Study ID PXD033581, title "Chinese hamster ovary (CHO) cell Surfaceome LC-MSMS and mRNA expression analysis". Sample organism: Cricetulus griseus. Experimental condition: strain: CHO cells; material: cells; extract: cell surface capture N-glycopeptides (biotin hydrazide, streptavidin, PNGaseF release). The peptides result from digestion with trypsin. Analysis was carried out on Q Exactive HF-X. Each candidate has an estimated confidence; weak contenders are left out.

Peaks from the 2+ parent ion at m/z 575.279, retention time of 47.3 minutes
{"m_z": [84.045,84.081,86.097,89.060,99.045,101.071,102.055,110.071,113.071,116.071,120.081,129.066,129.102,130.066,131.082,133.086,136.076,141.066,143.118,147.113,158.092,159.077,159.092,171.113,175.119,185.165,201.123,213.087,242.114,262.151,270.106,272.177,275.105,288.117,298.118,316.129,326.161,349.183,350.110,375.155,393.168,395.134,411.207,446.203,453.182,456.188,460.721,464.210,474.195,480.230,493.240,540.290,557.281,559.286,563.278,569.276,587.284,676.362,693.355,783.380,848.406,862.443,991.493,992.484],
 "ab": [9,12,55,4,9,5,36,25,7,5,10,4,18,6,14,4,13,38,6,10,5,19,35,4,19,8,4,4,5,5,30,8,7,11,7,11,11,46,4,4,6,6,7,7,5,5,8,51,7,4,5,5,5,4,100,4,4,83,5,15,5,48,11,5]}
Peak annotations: 84.045 -> imm E-H2O, 86.097 -> imm L/I, 102.055 -> imm E, 131.082 -> a(2), 141.066 -> b(2)-H2O, 158.092 -> y(1)-NH3, 159.077 -> b(2), 159.092 -> imm W, 175.119 -> y(1), 262.151 -> y(2), 270.106 -> b(3)-H2O, 288.117 -> b(3), 298.118 -> internal EW-H2O, 316.129 -> internal EW, 349.183 -> y(3), 446.203 -> y(4)-H2O, 456.188 -> b(4)-H2O, 464.210 -> y(4), 474.195 -> b(4), 559.286 -> a(5), 563.278 -> y(5), 569.276 -> b(5)-H2O, 587.284 -> b(5), 676.362 -> y(6), 862.443 -> y(7), 991.493 -> y(8)
Match: GTEWLVN(deam)SSR - almost certain
PTMs: deamidation on N7
Theoretical neutral mass: 1148.5462 Da
Bond coverage: 8 of 9
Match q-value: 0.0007
Protein match: Contactin-1 (LOC100759179, A0A8C2MZW9)
Location: 451-460